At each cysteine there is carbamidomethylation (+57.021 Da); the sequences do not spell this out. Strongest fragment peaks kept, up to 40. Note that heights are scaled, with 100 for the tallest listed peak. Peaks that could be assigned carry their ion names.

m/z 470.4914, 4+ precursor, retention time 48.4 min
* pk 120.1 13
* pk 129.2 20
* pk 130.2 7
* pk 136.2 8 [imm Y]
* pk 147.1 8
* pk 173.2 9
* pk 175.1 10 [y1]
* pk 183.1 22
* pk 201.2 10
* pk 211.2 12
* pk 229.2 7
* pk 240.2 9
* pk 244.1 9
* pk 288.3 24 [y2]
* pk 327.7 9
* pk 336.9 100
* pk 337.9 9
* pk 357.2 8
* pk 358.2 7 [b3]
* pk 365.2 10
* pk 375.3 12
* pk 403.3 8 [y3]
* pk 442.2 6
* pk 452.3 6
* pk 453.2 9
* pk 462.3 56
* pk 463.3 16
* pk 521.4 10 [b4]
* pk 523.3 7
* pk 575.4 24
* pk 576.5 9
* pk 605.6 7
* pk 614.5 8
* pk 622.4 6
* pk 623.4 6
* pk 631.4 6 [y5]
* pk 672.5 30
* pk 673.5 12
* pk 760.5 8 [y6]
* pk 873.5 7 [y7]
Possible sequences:
1. KNDYLEDKIEDLDLR - very high
PTMs: none | Formula: C81H131N21O30 | Calculated monoisotopic mass: 1877.9371 Da | Share of listed intensity explained: 16% | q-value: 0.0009 | Protein: Tropomyosin (A0A913X382) | Residues: 175-189 | Organism: Exaiptasia diaphana | Observed mass: 1877.936 Da | Stretches of unproven order: K1-D3, L5-K8, D11-L12

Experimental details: Species sampled: Exaiptasia diaphana. Digestion protease: trypsin. Peptides were fragmented with HCD and the spectra were recorded on Orbitrap Fusion Lumos. Expect fragment mass errors of up to 0.5 m/z.